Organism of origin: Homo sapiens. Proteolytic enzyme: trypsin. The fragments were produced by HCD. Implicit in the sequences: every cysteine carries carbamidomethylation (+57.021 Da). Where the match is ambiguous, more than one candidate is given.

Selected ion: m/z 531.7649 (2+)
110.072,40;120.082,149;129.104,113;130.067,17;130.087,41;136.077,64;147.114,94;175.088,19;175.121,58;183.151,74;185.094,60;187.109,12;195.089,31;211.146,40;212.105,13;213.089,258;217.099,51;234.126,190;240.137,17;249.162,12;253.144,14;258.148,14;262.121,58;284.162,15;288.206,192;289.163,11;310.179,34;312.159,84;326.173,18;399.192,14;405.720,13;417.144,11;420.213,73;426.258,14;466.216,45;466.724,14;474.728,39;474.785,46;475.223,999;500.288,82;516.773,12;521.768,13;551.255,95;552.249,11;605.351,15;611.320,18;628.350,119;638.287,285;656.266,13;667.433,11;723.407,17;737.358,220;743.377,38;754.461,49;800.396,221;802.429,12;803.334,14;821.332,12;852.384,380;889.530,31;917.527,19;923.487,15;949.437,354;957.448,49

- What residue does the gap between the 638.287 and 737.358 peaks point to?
  The spacing of 99.071 matches valine (V), whose residue mass is 99.068.

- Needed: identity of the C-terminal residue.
  Lysine (K)

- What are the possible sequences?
  IPDVSMGSEK
Estimated confidence: 99%

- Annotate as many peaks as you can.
  129.104 → y1-18
130.087 → y1-17
147.114 → y1
183.151 → a2
185.094 → internal PD-28
187.109 → internal VS
211.146 → b2
213.089 → internal PD
258.148 → y2-18
312.159 → internal PDV
326.173 → b3
399.192 → internal PDVS
420.213 → y4
466.216 → y9-18^2
475.223 → y9^2
551.255 → y5
638.287 → y6
737.358 → y7
852.384 → y8
949.437 → y9

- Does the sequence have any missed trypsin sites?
  None were missed.

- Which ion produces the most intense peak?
  m/z 475.223 = y9^2; the last 9 residues (PDVSMGSEK), charge 2+.

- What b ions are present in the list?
  b2 and b3.